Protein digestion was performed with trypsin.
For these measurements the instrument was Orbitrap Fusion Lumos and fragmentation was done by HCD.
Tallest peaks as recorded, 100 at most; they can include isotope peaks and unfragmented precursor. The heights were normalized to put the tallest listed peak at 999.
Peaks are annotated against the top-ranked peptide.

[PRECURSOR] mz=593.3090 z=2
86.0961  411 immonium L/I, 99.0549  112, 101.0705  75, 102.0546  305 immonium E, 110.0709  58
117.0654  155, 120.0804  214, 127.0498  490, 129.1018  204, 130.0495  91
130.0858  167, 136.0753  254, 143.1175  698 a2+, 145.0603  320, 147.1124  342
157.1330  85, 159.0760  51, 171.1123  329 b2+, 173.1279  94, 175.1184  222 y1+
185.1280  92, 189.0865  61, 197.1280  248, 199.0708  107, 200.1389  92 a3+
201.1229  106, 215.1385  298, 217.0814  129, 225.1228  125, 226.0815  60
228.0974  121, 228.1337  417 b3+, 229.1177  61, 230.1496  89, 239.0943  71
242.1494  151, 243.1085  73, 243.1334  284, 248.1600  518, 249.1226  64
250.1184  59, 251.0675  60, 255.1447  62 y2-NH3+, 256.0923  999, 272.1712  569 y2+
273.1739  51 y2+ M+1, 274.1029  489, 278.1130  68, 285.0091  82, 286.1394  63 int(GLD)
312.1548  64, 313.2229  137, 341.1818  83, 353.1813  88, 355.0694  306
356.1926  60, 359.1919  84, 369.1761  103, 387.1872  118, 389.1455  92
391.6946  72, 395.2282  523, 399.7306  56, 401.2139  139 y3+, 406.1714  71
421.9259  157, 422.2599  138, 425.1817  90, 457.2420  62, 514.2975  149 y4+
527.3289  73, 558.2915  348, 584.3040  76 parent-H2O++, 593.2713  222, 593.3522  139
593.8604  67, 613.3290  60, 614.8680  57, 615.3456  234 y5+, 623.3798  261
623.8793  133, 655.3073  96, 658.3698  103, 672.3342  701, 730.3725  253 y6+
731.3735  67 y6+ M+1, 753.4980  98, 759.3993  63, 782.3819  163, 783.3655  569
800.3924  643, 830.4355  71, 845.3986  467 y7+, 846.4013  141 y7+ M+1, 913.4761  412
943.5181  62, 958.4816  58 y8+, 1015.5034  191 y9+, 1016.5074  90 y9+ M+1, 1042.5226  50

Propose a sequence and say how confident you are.
GLGLDDTLEPR
Match confidence: very high, 99%
Alternative assignments: n/a